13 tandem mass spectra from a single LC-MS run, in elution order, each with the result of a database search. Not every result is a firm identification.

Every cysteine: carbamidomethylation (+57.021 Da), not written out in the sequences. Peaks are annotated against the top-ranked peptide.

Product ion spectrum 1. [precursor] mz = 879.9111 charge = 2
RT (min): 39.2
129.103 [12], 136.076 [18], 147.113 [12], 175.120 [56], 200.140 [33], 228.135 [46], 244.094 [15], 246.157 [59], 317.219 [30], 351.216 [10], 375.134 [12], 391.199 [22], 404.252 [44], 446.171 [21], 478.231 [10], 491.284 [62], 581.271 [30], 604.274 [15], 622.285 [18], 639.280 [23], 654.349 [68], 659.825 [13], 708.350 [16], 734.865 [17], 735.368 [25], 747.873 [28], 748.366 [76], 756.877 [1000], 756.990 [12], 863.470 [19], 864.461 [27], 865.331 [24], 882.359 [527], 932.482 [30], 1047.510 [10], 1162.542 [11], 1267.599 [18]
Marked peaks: 175.120 -> y1 | 244.094 -> internal NE | 246.157 -> y2 | 351.216 -> internal PPR | 581.271 -> internal PPRDD | 659.825 -> y12^2 | 708.350 -> y13^2 | 747.873 -> y14-18^2 | 748.366 -> y14-17^2 | 756.877 -> y14^2 | 932.482 -> y9 | 1047.510 -> y10 | 1162.542 -> y11
Shortlist:
1. MDPPRDDTAATVNEAR 99%
Calculated mass: 1757.8003 Da; Backbone bonds with an ion: 8 of 15; Organism: Candida albicans; Specificity: one end was not made by the enzyme; Order taken from the database: M1-D2, T8-E14

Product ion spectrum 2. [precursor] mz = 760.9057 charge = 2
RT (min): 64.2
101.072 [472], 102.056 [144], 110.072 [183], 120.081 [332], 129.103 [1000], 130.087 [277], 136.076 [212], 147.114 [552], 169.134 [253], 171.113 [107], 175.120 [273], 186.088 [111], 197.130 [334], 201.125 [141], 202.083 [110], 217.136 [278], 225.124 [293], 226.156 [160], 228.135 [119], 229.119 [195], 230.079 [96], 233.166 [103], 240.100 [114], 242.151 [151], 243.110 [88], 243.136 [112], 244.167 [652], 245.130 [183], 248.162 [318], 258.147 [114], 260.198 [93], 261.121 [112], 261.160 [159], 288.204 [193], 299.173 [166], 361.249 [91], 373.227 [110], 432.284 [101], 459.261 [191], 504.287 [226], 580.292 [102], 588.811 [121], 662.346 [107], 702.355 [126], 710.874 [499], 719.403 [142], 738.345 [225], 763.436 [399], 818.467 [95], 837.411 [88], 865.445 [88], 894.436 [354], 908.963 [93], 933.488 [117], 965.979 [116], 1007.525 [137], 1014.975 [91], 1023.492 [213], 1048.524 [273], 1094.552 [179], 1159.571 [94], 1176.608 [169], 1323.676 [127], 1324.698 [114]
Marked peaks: 102.056 -> immonium E | 120.081 -> immonium F | 129.103 -> y1-18 | 130.087 -> y1-17 | 147.114 -> y1 | 169.134 -> a2 | 197.130 -> b2 | 248.162 -> y2 | 258.147 -> internal VTG | 361.249 -> y3 | 373.227 -> internal PFK | 432.284 -> y4 | 580.292 -> b11^2 | 588.811 -> y11^2 | 662.346 -> y12^2 | 702.355 -> b6 | 710.874 -> y13^2 | 719.403 -> y7 | 818.467 -> y8 | 933.488 -> y9 | 1048.524 -> y10 | 1159.571 -> b11 | 1176.608 -> y11 | 1323.676 -> y12
Shortlist:
1. VPFKDDVTGEALTK at M+1 99%
Calculated mass: 1518.7930 Da; Backbone bonds with an ion: 11 of 13; Organism: Candida albicans; Order taken from the database: T8-E10

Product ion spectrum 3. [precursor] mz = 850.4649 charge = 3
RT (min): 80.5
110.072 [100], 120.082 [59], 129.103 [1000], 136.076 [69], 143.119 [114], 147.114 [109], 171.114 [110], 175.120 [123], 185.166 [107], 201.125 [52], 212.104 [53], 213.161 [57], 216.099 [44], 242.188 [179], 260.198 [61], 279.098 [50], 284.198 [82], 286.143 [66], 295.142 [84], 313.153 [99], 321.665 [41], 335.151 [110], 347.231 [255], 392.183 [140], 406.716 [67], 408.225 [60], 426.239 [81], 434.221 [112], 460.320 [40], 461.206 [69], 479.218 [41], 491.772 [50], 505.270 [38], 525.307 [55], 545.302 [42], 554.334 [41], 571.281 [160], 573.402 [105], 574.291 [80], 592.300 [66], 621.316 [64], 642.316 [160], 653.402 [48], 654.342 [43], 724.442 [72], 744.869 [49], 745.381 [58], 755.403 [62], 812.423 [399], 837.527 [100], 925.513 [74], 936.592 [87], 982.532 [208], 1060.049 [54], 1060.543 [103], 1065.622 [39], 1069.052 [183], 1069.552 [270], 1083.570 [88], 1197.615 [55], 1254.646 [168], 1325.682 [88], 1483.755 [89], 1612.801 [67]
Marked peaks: 110.072 -> immonium H | 143.119 -> a2 | 171.114 -> b2 | 175.120 -> y1 | 185.166 -> internal IV-28 | 212.104 -> internal PGG | 213.161 -> internal IV | 216.099 -> internal NT | 242.188 -> internal IK | 284.198 -> b3 | 286.143 -> y4^2 | 313.153 -> y5-17^2 | 321.665 -> y5^2 | 335.151 -> y2 | 406.716 -> y7^2 | 426.239 -> internal PGGTI | 434.221 -> y3 | 491.772 -> y9^2 | 525.307 -> internal PGGTIV | 571.281 -> y4 | 642.316 -> y5 | 654.342 -> y13-18^2 | 724.442 -> b8 | 755.403 -> y6 | 812.423 -> y7 | 837.527 -> b9 | 925.513 -> y8 | 936.592 -> b10 | 982.532 -> y9 | 1060.049 -> y22-18^2 | 1060.543 -> y22-17^2 | 1069.052 -> y22^2 | 1069.552 -> y22^2+i | 1083.570 -> y10 | 1197.615 -> y11 | 1254.646 -> y12 | 1325.682 -> y13 | 1483.755 -> y15 | 1612.801 -> y16
Shortlist:
1. GLIKPGGTIVEGTAGNTGIGLAHVCR at M+1 99%
Calculated mass: 2547.3591 Da; Backbone bonds with an ion: 20 of 25; Organism: Candida albicans; Order taken from the database: G1-L2, P5-T8, G12-T13

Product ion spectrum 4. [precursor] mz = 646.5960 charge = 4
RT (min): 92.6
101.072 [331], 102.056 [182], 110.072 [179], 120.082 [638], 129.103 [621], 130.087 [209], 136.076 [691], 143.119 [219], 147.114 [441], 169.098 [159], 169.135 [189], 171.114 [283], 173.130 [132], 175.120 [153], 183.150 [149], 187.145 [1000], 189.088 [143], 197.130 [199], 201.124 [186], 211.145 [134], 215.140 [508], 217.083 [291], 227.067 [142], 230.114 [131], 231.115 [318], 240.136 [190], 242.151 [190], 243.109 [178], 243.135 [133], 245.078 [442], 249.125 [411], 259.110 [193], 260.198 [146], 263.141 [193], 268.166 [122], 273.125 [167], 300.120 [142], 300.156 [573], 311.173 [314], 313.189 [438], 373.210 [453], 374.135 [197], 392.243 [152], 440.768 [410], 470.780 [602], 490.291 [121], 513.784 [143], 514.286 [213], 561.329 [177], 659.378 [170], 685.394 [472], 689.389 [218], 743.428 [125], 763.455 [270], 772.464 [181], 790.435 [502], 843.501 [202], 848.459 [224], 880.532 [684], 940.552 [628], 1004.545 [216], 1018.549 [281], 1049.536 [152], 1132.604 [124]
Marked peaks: 101.072 -> immonium Q | 102.056 -> immonium E | 129.103 -> y1-18 | 130.087 -> y1-17 | 136.076 -> immonium Y | 147.114 -> y1 | 187.145 -> a2 | 197.130 -> b2-18 | 215.140 -> b2 | 242.151 -> y4-18^2 | 268.166 -> b3-18 | 300.120 -> internal PSD | 311.173 -> internal PVN | 313.189 -> internal PSK | 373.210 -> b4 | 685.394 -> y6 | 848.459 -> y7 | 1004.545 -> y9 | 1132.604 -> y10
Shortlist:
1. TLASPVNPSDINQIQGVYPSKPEK at M+1 85%
Calculated mass: 2581.3388 Da; Backbone bonds with an ion: 7 of 23; Organism: Candida albicans; Order taken from the database: T1-L2, A3-S4, P5-I14, G16-V17, P19-E23

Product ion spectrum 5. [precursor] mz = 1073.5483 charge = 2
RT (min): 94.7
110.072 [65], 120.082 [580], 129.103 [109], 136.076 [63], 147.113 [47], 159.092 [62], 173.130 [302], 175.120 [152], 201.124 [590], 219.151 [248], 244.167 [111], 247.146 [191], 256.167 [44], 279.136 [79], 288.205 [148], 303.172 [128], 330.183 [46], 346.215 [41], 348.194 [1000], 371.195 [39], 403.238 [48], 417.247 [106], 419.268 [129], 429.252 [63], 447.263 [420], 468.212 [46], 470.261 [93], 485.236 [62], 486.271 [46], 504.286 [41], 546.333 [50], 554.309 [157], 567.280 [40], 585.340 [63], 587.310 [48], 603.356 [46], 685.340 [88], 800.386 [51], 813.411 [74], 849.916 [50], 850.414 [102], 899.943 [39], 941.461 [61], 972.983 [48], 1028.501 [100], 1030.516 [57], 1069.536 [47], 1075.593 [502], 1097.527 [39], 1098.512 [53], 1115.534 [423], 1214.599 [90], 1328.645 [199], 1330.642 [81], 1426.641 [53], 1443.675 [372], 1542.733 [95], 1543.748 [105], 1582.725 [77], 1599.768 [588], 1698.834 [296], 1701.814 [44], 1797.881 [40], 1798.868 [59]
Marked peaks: 110.072 -> immonium H | 120.082 -> immonium F | 173.130 -> a2 | 175.120 -> y1 | 201.124 -> b2 | 219.151 -> internal FV-28 | 247.146 -> internal FV | 256.167 -> internal VVG | 288.205 -> y2 | 330.183 -> b3-18 | 346.215 -> internal FVV | 348.194 -> b3 | 371.195 -> internal VGVD | 403.238 -> internal FVVG | 417.247 -> y3 | 419.268 -> a4 | 429.252 -> b4-18 | 447.263 -> b4 | 546.333 -> b5 | 554.309 -> y4 | 585.340 -> b6-18 | 603.356 -> b6 | 685.340 -> y5 | 800.386 -> y14^2 | 813.411 -> y6 | 849.916 -> y15^2 | 850.414 -> y15^2+i | 941.461 -> y7 | 972.983 -> y17^2 | 1028.501 -> y8 | 1097.527 -> y9-18 | 1098.512 -> y9-17 | 1115.534 -> y9 | 1214.599 -> y10 | 1328.645 -> y11 | 1426.641 -> y12-17 | 1443.675 -> y12 | 1542.733 -> y13 | 1543.748 -> y13+i | 1582.725 -> y14-17 | 1599.768 -> y14 | 1698.834 -> y15 | 1797.881 -> y16
Shortlist:
1. SIFVVGVDNVSSQQMHEIR at M+1 99%
Calculated mass: 2144.0684 Da; Backbone bonds with an ion: 17 of 18; Organism: Candida albicans; Order taken from the database: S1-I2

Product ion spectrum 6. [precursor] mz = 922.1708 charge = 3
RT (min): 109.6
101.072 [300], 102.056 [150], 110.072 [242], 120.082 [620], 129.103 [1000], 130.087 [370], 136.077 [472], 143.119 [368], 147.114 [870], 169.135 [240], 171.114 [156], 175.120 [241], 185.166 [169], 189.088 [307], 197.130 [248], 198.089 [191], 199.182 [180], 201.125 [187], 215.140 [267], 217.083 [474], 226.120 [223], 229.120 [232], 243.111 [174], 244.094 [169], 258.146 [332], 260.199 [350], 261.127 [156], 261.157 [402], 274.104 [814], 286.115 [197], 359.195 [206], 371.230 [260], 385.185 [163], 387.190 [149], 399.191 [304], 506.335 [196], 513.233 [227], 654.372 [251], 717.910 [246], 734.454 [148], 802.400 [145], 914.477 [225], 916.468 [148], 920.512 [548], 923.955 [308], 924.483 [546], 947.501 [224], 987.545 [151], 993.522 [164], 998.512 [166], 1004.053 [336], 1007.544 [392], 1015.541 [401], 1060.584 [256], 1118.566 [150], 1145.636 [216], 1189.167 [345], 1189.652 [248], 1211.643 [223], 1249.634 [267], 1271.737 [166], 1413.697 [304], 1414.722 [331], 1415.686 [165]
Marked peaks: 102.056 -> immonium E | 129.103 -> y1-18 | 130.087 -> y1-17 | 136.077 -> immonium Y | 147.114 -> y1 | 189.088 -> a2 | 217.083 -> b2 | 258.146 -> internal GIS | 261.157 -> y2 | 274.104 -> b3 | 359.195 -> a4 | 371.230 -> internal ISGI | 387.190 -> b4 | 513.233 -> b6-18 | 717.910 -> y12^2 | 914.477 -> b17-17^2 | 947.501 -> y16^2 | 998.512 -> b19-17^2 | 1004.053 -> y17^2 | 1060.584 -> y18^2 | 1145.636 -> y20^2 | 1189.167 -> y21^2 | 1271.737 -> y11
Shortlist:
1. SEGISGIIITDKDYPVRPAYTLINK at M+1 90%
Calculated mass: 2762.4854 Da; Backbone bonds with an ion: 11 of 24; Organism: Candida albicans; Order taken from the database: S1-E2, G6-I7, T10-D13, P15-I23

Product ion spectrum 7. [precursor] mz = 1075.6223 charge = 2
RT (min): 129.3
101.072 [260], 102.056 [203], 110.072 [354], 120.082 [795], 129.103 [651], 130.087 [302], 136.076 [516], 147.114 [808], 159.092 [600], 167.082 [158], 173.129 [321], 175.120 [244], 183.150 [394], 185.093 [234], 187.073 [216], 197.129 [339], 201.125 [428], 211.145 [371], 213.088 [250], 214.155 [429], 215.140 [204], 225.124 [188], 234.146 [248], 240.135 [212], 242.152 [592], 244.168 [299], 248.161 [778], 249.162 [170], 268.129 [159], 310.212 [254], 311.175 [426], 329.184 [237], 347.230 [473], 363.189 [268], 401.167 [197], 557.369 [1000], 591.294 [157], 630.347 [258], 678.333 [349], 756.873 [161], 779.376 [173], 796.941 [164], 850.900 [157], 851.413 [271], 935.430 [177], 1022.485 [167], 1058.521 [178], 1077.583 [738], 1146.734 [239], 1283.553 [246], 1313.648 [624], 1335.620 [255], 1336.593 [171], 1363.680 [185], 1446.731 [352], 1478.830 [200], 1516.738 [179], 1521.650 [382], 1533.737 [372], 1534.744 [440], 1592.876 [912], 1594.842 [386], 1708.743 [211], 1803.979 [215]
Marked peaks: 101.072 -> immonium Q | 102.056 -> immonium E | 129.103 -> y1-18 | 130.087 -> y1-17 | 147.114 -> y1 | 248.161 -> y2 | 310.212 -> internal PLV | 347.230 -> y3 | 557.369 -> y5 | 796.941 -> b14^2 | 1146.734 -> b10 | 1592.876 -> b14
Shortlist:
1. RPLVLQLINVSEDDPIVTK at M+1 75%

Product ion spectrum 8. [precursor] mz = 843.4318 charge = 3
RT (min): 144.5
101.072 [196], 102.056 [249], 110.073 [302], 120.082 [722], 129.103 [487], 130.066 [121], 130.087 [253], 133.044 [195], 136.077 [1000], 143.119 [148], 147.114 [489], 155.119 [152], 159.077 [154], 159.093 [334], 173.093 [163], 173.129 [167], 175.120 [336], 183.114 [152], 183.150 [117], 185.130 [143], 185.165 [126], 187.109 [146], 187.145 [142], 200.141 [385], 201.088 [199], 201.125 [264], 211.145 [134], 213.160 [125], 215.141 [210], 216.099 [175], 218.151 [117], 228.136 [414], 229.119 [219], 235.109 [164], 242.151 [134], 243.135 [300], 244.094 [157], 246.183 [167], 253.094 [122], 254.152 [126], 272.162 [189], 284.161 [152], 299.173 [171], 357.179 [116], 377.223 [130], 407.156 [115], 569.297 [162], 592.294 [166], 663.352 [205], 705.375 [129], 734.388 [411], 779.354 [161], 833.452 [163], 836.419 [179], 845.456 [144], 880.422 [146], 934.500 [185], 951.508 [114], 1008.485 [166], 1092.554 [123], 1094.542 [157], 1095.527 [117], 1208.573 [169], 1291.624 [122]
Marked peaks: 101.072 -> immonium Q | 102.056 -> immonium E | 129.103 -> y1-18 | 130.087 -> y1-17 | 133.044 -> immonium C(cam) | 136.077 -> immonium Y | 147.114 -> y1 | 159.077 -> b2 | 246.183 -> y2 | 254.152 -> b3-18 | 272.162 -> b3 | 299.173 -> internal ALN | 377.223 -> y3 | 407.156 -> internal DGYA | 569.297 -> b6-18 | 663.352 -> y6 | 734.388 -> y7 | 833.452 -> y8 | 934.500 -> y9 | 1094.542 -> y10 | 1208.573 -> y11
Shortlist:
1. SALESVLVDGYALNCTVASQAMVK at M+2 90%
Calculated mass: 2525.2506 Da; Backbone bonds with an ion: 11 of 23; Organism: Candida albicans; Order taken from the database: S1-A2, E4-L13, S19-A21

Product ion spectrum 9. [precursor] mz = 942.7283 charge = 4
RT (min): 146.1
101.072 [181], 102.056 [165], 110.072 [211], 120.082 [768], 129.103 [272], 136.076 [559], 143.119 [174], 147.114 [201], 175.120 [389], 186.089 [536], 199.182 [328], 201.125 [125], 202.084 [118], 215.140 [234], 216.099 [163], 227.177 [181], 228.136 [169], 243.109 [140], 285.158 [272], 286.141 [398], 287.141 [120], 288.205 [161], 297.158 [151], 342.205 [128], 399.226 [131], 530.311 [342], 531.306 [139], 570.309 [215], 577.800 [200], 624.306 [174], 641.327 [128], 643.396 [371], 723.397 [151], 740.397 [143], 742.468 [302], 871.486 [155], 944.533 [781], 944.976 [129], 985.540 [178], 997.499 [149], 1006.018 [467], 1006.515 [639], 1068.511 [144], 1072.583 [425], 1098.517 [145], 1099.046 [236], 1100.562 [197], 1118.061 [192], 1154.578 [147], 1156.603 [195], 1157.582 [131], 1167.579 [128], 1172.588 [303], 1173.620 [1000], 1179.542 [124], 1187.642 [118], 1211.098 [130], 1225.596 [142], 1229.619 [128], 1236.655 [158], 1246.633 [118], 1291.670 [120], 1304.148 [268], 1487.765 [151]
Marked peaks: 101.072 -> immonium Q | 102.056 -> immonium E | 110.072 -> immonium H | 120.082 -> immonium F | 129.103 -> y1-18 | 136.076 -> immonium Y | 147.114 -> y1 | 186.089 -> b2 | 285.158 -> b3 | 570.309 -> y5 | 997.499 -> y18-17^2 | 1006.018 -> y18^2 | 1006.515 -> y18^2+i | 1099.046 -> y20^2 | 1172.588 -> y21^2 | 1187.642 -> y10-17
Shortlist:
1. ANVFTNYQTGTILFGEPATNAQHSFFQLVHQGTK at M+1 60%

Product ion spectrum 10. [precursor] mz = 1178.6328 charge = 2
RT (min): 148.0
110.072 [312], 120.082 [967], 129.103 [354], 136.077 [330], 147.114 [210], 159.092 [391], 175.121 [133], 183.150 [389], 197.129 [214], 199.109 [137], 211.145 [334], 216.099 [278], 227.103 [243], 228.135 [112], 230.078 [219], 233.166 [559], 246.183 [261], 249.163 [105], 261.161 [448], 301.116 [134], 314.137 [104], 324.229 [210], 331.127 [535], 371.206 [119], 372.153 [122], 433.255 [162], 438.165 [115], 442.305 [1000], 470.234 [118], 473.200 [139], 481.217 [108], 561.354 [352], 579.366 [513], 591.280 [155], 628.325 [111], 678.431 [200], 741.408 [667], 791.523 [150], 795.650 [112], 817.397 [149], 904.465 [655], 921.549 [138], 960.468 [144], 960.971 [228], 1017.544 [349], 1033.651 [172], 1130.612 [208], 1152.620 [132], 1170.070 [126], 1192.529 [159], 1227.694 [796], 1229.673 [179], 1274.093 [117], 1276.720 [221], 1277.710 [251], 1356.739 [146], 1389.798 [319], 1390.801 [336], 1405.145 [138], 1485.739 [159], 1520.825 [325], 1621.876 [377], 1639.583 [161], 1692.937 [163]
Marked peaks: 110.072 -> immonium H | 120.082 -> immonium F | 129.103 -> y1-18 | 147.114 -> y1 | 233.166 -> a2 | 246.183 -> y2 | 261.161 -> b2 | 301.116 -> internal NDA | 331.127 -> internal TND | 372.153 -> internal NDAA | 433.255 -> internal VHPV | 442.305 -> y4 | 579.366 -> y5 | 591.280 -> b5 | 678.431 -> y6 | 791.523 -> y7 | 1033.651 -> y9 | 1276.720 -> y11 | 1389.798 -> y12 | 1390.801 -> y12+i | 1520.825 -> y13 | 1621.876 -> y14 | 1692.937 -> y15
Shortlist:
1. FITNDAATMLNELEIVHPVVK at M+2 98%
Calculated mass: 2353.2352 Da; Backbone bonds with an ion: 14 of 20; Organism: Candida albicans; Order taken from the database: F1-I2, T3-D5, N11-E12, L13-E14, P18-V19

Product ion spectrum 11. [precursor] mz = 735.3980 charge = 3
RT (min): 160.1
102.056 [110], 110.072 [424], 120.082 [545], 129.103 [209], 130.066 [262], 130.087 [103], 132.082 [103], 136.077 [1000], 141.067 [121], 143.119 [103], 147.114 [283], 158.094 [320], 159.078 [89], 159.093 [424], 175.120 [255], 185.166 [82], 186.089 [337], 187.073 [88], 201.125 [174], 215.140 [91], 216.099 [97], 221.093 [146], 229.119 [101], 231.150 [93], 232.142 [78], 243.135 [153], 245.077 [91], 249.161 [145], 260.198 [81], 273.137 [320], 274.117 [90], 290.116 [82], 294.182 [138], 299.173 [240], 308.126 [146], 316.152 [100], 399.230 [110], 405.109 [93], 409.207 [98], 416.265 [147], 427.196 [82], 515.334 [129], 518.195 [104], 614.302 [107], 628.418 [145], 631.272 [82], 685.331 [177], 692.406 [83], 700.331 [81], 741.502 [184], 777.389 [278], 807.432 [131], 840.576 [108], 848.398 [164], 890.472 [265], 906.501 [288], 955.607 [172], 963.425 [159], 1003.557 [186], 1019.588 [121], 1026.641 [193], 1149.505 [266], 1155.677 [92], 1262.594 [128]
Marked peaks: 102.056 -> immonium E | 129.103 -> y1-18 | 130.087 -> y1-17 | 147.114 -> y1 | 158.094 -> a2 | 186.089 -> b2 | 260.198 -> y2 | 299.173 -> b3 | 777.389 -> y6 | 890.472 -> y7 | 1003.557 -> y8
Shortlist:
1. NAISSATGIASNLLLCDELLK at M+1 90%
Calculated mass: 2202.1566 Da; Backbone bonds with an ion: 7 of 20; Organism: Candida albicans; Order taken from the database: N1-A2, S4-L13, C16-L19

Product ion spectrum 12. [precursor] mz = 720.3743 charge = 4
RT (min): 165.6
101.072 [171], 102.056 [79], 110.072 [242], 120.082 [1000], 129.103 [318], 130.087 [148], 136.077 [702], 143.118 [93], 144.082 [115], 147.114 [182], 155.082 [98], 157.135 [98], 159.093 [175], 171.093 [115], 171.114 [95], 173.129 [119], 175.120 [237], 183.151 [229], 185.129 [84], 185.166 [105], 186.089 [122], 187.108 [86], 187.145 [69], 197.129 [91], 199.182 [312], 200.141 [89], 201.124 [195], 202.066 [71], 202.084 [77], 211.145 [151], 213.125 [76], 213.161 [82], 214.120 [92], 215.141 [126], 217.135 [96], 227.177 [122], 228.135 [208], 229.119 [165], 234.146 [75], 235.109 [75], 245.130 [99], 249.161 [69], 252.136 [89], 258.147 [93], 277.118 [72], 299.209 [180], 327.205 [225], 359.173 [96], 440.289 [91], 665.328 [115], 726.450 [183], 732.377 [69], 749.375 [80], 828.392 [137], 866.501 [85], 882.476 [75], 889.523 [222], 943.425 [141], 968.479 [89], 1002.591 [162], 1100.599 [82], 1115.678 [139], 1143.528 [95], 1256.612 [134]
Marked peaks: 102.056 -> immonium E | 110.072 -> immonium H | 120.082 -> immonium F | 136.077 -> immonium Y | 175.120 -> y1 | 199.182 -> a2 | 227.177 -> b2 | 665.328 -> y5 | 828.392 -> y6 | 943.425 -> y7 | 1143.528 -> y9 | 1256.612 -> y10
Shortlist:
1. IIFHPEFLNANNPILSLDYDEFVR at M+2 55%
2. IIFHPEFLNAN(deam)NPILSLDYDEFVR at M+1 15%
3. IIFHPEFLN(deam)ANNPILSLDYDEFVR at M+1 10%
4. IIFHPEFLNANN(deam)PILSLDYDEFVR at M+1 10%
Organism: Candida albicans

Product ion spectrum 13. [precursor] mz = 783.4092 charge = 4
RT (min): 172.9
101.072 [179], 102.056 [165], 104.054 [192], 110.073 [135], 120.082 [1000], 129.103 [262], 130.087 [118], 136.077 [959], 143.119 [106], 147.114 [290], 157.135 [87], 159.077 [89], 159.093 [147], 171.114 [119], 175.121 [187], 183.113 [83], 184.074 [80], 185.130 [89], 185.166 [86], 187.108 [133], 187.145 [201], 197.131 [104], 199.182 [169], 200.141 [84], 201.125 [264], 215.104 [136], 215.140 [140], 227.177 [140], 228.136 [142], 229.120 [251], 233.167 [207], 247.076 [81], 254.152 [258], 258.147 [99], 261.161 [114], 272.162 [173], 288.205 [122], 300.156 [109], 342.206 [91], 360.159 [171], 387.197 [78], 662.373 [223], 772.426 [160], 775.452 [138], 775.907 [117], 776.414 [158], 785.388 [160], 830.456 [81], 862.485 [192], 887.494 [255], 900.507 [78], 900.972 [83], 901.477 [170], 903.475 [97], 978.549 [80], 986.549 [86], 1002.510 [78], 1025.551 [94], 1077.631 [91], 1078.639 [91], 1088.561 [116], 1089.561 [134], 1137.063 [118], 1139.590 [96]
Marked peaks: 101.072 -> immonium Q | 102.056 -> immonium E | 104.054 -> immonium M | 110.073 -> immonium H | 120.082 -> immonium F | 129.103 -> y1-18 | 130.087 -> y1-17 | 147.114 -> y1 | 159.077 -> b2 | 159.093 -> immonium W | 187.108 -> y2-17 | 254.152 -> b3-18 | 272.162 -> b3 | 342.206 -> internal DLL | 360.159 -> internal IMD | 772.426 -> y7 | 900.972 -> y15^2 | 901.477 -> y15^2+i | 1137.063 -> y20^2
Shortlist:
1. GTIIMDLLSDAAQSETWFHIKPQLTEGK at M+1 90%
Calculated mass: 3128.5852 Da; Backbone bonds with an ion: 6 of 27; Organism: Candida albicans; Order taken from the database: G1-T2, I4-L8, S9-Q13, S14-K21, P22-G27

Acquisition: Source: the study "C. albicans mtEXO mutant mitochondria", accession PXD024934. Derived from Candida albicans. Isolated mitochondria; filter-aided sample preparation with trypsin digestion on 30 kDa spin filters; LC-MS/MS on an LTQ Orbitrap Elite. Sample details: material: isolated mitochondria; extract: FASP trypsin digest. Protease used: trypsin. The fragmentation method was HCD, and the measurements were made on LTQ Orbitrap Elite.